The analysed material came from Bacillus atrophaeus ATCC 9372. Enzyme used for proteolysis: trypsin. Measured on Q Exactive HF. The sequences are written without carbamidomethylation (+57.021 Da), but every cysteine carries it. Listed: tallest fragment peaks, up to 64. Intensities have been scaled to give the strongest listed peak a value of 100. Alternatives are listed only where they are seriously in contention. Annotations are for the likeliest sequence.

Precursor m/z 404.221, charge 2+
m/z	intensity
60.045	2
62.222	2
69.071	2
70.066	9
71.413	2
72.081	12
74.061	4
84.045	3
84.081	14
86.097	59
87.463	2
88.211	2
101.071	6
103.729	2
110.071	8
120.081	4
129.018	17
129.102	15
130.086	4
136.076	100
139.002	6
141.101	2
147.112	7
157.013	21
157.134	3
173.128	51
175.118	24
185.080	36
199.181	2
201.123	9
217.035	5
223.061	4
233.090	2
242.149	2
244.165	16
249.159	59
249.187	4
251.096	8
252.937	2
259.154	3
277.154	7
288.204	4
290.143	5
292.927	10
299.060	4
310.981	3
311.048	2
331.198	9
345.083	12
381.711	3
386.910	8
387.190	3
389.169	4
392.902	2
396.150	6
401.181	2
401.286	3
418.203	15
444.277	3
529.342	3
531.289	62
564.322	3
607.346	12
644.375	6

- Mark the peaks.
  - y1 +R, 175.118
- y2 +I, 288.204
- y5 +ADG, 531.289
- y6 +L, 644.375
- b2 +YL, 277.154
- a2, 249.159
- imm. L/I, 86.097
- imm. Y, 136.076

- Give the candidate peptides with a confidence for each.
    YLADGIR (0.85)

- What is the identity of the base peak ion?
  m/z 136.076 is imm. Y: the immonium ion of tyrosine.

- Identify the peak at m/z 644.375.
  Identity of m/z 644.375: y6 - the last 6 residues (LADGIR), charge 1+.